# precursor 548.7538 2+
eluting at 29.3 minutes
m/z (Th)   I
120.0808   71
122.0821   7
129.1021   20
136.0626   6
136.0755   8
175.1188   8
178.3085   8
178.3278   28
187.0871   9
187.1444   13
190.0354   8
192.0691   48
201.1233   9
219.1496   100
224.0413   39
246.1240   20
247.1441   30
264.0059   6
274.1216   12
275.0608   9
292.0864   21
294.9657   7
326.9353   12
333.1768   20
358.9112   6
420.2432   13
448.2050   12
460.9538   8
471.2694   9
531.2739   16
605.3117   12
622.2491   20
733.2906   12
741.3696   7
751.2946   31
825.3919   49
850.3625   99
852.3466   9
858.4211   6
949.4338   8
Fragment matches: 333.1768 y3 +GEK, 448.2050 y4 +D, 622.2491 y5 +C[+71.0371], 751.2946 y6 +E, 850.3625 y7 +V, 949.4338 y8 +V, 247.1441 b2 +FV, 129.1021 y1-H2O, 733.2906 y6-H2O, 219.1496 a2, 120.0808 immonium F
What it could be:
1. FVVEC[+71.0371]DGEK 99%
Mods: propionamide on C5
Molecular formula: C47H73N11O17S
Bonds covered: 6 of 8
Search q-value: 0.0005
Residues the ladder does not order: G7-K9

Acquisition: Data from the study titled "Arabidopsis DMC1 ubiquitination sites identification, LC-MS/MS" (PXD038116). Conditions of this sample: organism: Arabidopsis thaliana; material: recombinant DMC1 protein purified from Escherichia coli; treatment: in vitro ubiquitination assay. Digestion protease: trypsin. Instrument | Orbitrap Fusion Lumos.